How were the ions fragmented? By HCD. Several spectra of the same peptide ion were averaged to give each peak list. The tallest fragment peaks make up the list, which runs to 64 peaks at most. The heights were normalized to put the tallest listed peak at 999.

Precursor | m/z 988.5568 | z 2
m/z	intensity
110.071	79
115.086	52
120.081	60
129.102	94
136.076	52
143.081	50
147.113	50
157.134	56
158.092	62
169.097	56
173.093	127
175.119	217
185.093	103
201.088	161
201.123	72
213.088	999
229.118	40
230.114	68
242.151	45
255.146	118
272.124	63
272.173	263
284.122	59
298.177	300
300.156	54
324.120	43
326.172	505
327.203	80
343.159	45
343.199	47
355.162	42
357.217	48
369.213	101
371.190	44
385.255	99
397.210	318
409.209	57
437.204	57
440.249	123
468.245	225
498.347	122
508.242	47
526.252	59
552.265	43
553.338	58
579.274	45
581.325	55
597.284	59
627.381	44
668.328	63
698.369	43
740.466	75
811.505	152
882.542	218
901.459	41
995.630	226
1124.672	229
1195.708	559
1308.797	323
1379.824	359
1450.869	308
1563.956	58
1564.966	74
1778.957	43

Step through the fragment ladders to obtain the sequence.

Precursor (2+) at m/z 988.5568: neutral mass 1975.099 Da.

y ions, from the C-terminus, starting at water plus a proton (19.018):
y1 175.119: +156.101 = R
y2 272.173: +97.054 = P
y3 385.255: +113.082 = L/I
y4 498.347: +113.092 = L/I
y5 627.381: +129.034 = a mass that would fit E
y6 740.466: +113.085 = L/I
y7 811.505: +71.039 = A
y8 882.542: +71.037 = A
y9 995.630: +113.088 = L/I
y10 1124.672: +129.042 = E
y11 1195.708: +71.036 = A
y12 1308.797: +113.089 = L/I
y13 1379.824: +71.027 = A
y14 1450.869: +71.045 = A
y15 1563.956: +113.087 = L/I
MH+ exceeds the last y ion by 412.15, corresponding to residues left unassigned

b series from the N-terminal end, starting value H+ (1.007):
b2 201.088: +200.081 = perhaps A + E, or C + P (order unknown)
b? 526.252: +325.164 = residues left unassigned
b? 597.284: +71.032 = A
b? 668.328: +71.044 = A

Between the cleavages of b 201.088 and y 1563.956, by the precursor mass: 212.07 = perhaps D + P (order unknown)

Result: [200.081 Da][212.07 Da]LAALAELAAL[129.034 Da]LLPR, incomplete where a mass is shown. Read L as L or I.

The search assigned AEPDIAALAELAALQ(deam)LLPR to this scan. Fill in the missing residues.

AE accounts for the 200.081 gap (calc. 200.080).
PD accounts for the 212.07 gap (calc. 212.080).
Q(deam) accounts for the 129.034 gap (calc. 129.043).
Peptide mass: 1975.099 Da (calculated).

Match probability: 0.99
Assigned peaks: {"AA-CO internal": 115.086, "AA internal": 143.081, "y1-NH3": 158.092, "a2": 173.093, "y1": 175.119, "PD-CO internal": 185.093, "b2": 201.088, "DI-CO internal": 201.123, "PD internal": 213.088, "DI internal": 229.118, "y2-NH3": 255.146, "y2": 272.173, "DIA internal": 300.156, "PDI internal": 326.172, "AALA internal": 327.203, "DIAA internal": 371.190, "y3": 385.255, "PDIA internal": 397.210, "PDIAA internal": 468.245, "y4": 498.347, "b5-H2O": 508.242, "b5": 526.252, "b6-H2O": 579.274, "PDIAAL internal": 581.325, "b6": 597.284, "y5": 627.381, "b7": 668.328, "y6": 740.466, "y7": 811.505, "y8": 882.542, "y9": 995.630, "y10": 1124.672, "y11": 1195.708, "y12": 1308.797, "y13": 1379.824, "y14": 1450.869, "y15": 1563.956, "y15 isotope": 1564.966}